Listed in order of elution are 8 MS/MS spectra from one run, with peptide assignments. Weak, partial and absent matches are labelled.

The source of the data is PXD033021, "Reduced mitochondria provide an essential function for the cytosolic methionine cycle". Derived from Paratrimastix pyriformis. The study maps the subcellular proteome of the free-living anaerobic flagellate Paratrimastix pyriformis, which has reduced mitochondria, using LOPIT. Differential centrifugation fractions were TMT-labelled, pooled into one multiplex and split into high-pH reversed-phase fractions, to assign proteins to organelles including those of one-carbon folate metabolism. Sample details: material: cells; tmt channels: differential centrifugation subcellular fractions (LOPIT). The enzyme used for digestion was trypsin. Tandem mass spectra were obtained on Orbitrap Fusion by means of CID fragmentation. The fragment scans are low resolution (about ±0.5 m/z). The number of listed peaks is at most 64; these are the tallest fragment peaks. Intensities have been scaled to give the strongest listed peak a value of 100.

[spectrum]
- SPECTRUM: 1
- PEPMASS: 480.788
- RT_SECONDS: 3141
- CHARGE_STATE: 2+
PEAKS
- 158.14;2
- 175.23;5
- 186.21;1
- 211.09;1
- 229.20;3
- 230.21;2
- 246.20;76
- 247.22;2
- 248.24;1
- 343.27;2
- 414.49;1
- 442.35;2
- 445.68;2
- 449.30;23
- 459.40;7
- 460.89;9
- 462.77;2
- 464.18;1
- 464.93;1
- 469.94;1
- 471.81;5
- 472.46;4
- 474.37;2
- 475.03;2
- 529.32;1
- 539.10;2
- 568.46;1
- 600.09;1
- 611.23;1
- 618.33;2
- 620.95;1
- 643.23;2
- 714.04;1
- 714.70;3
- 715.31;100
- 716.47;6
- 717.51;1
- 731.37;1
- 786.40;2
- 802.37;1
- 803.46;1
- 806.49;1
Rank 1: (+229.16)-LVSADAR (prob. 80%); other (prob. 20%)
Peak labels: 175.23 is y1 | 246.20 is y2 | 343.27 is b1 | 442.35 is b2 | 715.31 is b5 | 158.14 is y1-17 | 229.20 is y2-17 | 471.81 is prec-18^2 | 716.47 is b5 13C

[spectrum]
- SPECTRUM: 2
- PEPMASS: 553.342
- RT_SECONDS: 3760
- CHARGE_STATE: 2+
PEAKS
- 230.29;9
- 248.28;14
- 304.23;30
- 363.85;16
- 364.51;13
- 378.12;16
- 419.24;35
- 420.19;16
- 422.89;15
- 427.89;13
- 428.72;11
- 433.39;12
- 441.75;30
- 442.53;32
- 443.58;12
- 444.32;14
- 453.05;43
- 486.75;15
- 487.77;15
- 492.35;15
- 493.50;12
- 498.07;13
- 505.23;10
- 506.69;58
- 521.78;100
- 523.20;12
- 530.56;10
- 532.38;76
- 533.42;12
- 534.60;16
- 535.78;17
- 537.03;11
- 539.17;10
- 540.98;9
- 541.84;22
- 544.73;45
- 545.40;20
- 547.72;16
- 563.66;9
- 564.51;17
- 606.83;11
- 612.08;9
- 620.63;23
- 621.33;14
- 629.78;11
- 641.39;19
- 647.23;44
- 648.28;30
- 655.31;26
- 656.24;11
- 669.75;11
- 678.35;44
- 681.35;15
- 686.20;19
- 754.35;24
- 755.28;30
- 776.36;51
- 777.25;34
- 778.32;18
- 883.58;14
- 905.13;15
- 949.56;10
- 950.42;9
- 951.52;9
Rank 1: none found

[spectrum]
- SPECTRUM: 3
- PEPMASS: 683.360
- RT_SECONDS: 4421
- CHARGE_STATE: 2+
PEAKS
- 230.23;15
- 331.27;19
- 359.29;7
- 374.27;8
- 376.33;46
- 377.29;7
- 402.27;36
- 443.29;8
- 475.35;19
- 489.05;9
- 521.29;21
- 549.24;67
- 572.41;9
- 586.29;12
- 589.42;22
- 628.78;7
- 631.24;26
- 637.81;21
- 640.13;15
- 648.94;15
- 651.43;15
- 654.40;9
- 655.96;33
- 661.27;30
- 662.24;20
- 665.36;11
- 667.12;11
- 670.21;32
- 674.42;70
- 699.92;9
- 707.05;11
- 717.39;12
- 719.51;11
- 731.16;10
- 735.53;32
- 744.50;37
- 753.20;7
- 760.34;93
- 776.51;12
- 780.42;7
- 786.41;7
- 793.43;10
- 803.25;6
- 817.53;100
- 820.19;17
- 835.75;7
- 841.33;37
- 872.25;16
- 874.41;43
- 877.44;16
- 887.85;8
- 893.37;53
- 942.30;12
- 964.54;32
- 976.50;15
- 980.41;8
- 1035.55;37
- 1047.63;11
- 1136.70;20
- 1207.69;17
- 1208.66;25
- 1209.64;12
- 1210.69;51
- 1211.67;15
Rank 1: (+229.16)-TAFPAC(+57.02)VASGR (prob. 85%); other (prob. 15%)
Formula: C56[13C]4H97N16[15N]O17S
Calculated monoisotopic mass: 1364.7074 Da
Intensity explained: 31%
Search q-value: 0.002
Protein: WD40 repeat protein (PAPYR_4165, A0ABQ8UMS2)
Peak labels: 817.53 is y8 | 964.54 is y9 | 1035.55 is y10 | 331.27 is b1 | 402.27 is b2 | 549.24 is b3 | 717.39 is b5 | 877.44 is b6 | 976.50 is b7 | 1047.63 is b8 | 374.27 is a2 | 521.29 is a3 | 674.42 is prec-18^2

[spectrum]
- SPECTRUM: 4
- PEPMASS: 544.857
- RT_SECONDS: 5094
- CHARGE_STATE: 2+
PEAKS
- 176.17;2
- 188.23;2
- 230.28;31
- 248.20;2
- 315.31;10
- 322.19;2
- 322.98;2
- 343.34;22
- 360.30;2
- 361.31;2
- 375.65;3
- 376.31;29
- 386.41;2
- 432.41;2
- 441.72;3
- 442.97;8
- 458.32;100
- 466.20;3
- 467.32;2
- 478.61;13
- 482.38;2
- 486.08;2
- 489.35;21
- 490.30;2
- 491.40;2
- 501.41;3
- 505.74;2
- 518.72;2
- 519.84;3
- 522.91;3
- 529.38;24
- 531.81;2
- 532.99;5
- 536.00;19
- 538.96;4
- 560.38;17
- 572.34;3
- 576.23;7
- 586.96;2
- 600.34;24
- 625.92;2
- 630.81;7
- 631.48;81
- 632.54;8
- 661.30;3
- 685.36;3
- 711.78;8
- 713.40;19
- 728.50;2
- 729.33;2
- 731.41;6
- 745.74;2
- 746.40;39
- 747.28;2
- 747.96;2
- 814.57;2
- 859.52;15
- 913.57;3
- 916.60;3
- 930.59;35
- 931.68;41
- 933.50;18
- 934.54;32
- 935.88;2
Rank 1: unassigned

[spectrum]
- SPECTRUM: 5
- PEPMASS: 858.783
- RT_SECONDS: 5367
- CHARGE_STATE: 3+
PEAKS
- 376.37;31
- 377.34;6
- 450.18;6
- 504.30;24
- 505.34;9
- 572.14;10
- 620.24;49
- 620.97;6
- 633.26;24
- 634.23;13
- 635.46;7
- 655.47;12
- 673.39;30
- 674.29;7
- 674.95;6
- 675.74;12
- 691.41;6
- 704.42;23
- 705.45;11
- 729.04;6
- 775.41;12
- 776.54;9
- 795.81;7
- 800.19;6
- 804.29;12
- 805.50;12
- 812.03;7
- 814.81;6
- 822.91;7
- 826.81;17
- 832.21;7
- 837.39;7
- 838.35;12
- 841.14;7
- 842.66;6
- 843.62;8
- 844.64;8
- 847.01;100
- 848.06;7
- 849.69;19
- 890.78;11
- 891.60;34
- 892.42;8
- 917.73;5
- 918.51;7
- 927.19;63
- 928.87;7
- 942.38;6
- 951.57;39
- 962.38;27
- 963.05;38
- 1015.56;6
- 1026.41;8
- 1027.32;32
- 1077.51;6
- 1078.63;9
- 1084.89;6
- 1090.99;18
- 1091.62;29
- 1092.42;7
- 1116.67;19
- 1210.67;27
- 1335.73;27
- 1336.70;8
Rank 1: (+229.16)-LAGTLGRPEDGGSSTGTDGASIGLR (prob. 80%); other (prob. 20%)
Peak labels: 673.39 is y7 | 1335.73 is y15 | 1116.67 is y24^2 | 572.14 is b4 | 620.24 is b10^2 | 843.62 is b16^2 | 951.57 is b18^2 | 1015.56 is b20^2 | 655.47 is y7-18 | 674.29 is y7 13C

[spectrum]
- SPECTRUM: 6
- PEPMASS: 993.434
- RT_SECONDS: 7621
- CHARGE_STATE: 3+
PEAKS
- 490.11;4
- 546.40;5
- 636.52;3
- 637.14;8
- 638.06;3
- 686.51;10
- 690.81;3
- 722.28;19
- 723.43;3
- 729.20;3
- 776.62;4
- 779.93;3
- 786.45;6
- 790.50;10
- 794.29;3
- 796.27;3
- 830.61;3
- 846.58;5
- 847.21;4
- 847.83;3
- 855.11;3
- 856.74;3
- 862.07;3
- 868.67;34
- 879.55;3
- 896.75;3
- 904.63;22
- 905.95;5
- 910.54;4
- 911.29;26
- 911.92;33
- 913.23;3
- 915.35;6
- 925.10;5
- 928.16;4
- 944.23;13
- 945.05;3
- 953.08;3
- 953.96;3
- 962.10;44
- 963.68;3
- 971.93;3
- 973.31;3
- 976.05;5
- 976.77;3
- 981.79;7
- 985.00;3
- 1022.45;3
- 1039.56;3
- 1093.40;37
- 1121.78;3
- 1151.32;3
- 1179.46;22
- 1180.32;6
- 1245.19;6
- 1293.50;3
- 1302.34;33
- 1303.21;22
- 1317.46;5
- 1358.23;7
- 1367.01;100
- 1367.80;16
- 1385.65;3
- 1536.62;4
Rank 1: (+229.16)-EREELEQEVAHLDDFDGDMDEPM (prob. 99%)
Formula: C121[13C]4H189N30[15N]O49S2
Calculated monoisotopic mass: 2977.2796 Da
Intensity explained: 57%
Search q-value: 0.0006
Protein: 26S proteasome non-ATPase regulatory subunit 3 (PAPYR_5327, A0ABQ8UKQ9)
Peak labels: 794.29 is y7 | 1536.62 is y13 | 637.14 is b8^2 | 686.51 is b9^2 | 722.28 is b10^2 | 790.50 is b11^2 | 904.63 is b13^2 | 962.10 is b14^2 | 1093.40 is b16^2 | 1179.46 is b18^2 | 1302.34 is b20^2 | 868.67 is b20^3 | 1367.01 is b21^2 | 944.23 is b22^3

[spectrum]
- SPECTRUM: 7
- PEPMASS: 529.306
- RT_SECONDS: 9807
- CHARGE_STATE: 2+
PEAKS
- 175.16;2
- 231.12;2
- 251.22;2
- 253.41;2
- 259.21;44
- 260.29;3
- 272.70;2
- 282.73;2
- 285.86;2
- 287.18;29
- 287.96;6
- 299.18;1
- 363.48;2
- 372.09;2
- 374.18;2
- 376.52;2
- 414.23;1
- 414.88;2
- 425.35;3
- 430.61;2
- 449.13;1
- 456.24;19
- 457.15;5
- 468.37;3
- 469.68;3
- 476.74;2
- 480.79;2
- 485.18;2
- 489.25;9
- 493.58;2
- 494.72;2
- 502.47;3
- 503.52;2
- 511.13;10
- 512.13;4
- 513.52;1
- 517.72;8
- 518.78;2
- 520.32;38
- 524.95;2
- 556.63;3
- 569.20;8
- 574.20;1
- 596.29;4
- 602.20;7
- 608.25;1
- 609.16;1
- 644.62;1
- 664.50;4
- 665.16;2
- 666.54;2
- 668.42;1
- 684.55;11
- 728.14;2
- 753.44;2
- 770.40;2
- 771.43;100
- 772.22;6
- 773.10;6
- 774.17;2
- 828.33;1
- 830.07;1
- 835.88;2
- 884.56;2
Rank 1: (+229.16)-GSMPPALR (prob. 25%); other (prob. 75%)
Peak labels: 175.16 is y1 | 456.24 is y4 | 684.55 is y6 | 771.43 is y7 | 287.18 is b1 | 374.18 is b2 | 602.20 is b4 | 259.21 is a1 | 520.32 is prec-18^2 | 457.15 is y4 13C

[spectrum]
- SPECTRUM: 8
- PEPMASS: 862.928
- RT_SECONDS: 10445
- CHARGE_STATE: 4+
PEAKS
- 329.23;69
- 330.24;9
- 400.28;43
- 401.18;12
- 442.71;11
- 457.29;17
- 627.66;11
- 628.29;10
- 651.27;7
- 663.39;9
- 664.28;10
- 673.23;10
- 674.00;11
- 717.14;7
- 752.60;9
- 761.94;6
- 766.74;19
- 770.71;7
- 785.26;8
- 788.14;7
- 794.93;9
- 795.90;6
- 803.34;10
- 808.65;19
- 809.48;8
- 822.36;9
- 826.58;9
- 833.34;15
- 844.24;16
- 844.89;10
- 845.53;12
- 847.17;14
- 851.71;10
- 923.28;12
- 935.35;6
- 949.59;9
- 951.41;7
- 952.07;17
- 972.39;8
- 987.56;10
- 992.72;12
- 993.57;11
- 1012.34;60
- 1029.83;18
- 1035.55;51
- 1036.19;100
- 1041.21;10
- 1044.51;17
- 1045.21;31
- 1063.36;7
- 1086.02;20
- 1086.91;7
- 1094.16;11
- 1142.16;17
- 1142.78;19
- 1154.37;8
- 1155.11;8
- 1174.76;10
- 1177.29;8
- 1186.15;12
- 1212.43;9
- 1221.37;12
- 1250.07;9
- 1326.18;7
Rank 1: (+229.16)-AVPQC(+57.02)VSDC(+57.02)VDAGVQGAIILSAGFAEM(+15.99)GAPGR (prob. 60%); other (prob. 40%)
Peak labels: 329.23 is y3 | 457.29 is y5 | 951.41 is y9 | 785.26 is b5 | 972.39 is b17^2 | 1086.02 is b19^2 | 1142.16 is b20^2 | 1221.37 is b22^2 | 1250.07 is b23^2 | 1212.43 is b22-18^2 | 400.28 is y4 or b2